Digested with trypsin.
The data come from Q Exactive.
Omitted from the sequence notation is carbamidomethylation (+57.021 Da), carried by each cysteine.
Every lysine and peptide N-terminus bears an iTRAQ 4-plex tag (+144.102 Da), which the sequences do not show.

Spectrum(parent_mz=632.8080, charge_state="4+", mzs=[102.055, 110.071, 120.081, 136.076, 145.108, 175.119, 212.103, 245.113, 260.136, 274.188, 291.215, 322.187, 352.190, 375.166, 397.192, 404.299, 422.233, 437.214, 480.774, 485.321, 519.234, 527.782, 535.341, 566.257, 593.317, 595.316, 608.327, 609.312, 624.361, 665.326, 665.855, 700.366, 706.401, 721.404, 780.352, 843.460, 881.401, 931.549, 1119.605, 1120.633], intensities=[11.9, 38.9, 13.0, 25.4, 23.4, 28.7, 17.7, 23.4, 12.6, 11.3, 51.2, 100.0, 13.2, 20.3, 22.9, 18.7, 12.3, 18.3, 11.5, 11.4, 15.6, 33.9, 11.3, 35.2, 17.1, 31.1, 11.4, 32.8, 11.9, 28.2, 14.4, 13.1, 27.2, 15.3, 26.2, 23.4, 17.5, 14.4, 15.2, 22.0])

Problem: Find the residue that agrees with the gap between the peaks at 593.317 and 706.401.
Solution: The interval measures 113.084 and matches leucine or isoleucine (L/I), residue mass 113.084.

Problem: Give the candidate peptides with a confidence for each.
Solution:
  DHPVIHPNYLSTETDVEDFR, confident

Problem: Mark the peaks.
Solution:
E immonium 102.055
H immonium 110.071
F immonium 120.081
Y immonium 136.076
tag ion 145.108
y1 175.119
int. PN 212.103
b1 260.136
y2 322.187
b8+++ 352.190
int. PNY 375.166
b2 397.192
b6++ 422.233
y3 437.214
b8++ 527.782
y4 566.257
b4 593.317
b9++ 609.312
y5 665.326
b10++ 665.855
b11-H2O++ 700.366
b5 706.401
y6 780.352
b6 843.460
y7 881.401

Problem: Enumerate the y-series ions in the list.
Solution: y1, y2, y3, y4, y5, y6 and y7.

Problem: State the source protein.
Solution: Choline dehydrogenase, mitochondrial (Chdh, Q8BJ64), residues 446 to 465.